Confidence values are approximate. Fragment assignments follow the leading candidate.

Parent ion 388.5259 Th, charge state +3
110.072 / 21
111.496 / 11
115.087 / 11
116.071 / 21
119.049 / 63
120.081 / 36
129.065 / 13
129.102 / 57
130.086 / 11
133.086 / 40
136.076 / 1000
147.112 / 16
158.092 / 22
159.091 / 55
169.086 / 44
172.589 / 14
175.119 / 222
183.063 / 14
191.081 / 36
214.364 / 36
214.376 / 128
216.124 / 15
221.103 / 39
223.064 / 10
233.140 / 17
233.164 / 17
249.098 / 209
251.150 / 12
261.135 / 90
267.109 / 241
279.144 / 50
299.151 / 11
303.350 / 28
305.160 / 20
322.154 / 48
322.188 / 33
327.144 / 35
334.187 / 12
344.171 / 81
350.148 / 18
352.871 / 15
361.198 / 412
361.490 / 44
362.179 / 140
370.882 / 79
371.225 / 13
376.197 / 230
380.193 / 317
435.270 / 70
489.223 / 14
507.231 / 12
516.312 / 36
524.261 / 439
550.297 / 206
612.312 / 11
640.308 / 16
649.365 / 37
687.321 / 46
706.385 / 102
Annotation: {"110.072": "imm H", "136.076": "imm Y", "158.092": "y1-NH3", "159.091": "imm W", "172.589": "y2-NH3^2+", "175.119": "y1", "249.098": "b2-H2O", "251.150": "internal HI", "267.109": "b2", "322.154": "internal YW-CO", "350.148": "internal YW", "361.198": "y2", "362.179": "b3-H2O", "380.193": "b3", "507.231": "y3-NH3", "524.261": "y3", "612.312": "a5", "640.308": "b5", "687.321": "y4"}
Putative IDs:
- EHIPYYWR | 99%
Chemical formula: C57H74N14O13
Bond coverage: 6 of 7
From protein: Peptidase M23B (NAMH_1549, B9L6F0)
Position in protein: 212-219

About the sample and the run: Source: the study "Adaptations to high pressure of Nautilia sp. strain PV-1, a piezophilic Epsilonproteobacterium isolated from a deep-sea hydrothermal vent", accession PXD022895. The sample derives from Nautilia sp. PV-1. The study examines how hydrostatic pressure affects protein expression in a piezophilic, thermophilic, chemolithoautotrophic deep-sea vent bacterium. Cells were grown in a high-pressure continuous culture at high pressure (20 MPa) and low pressure, and in low-pressure batch culture, and compared by label-free spectral-counting proteomics with two biological and two technical replicates. The sample: strain: PV-1; material: cells; genome: NZ_CP026530. Enzymatic digestion was performed using trypsin. The peptides were measured on Q Exactive HF.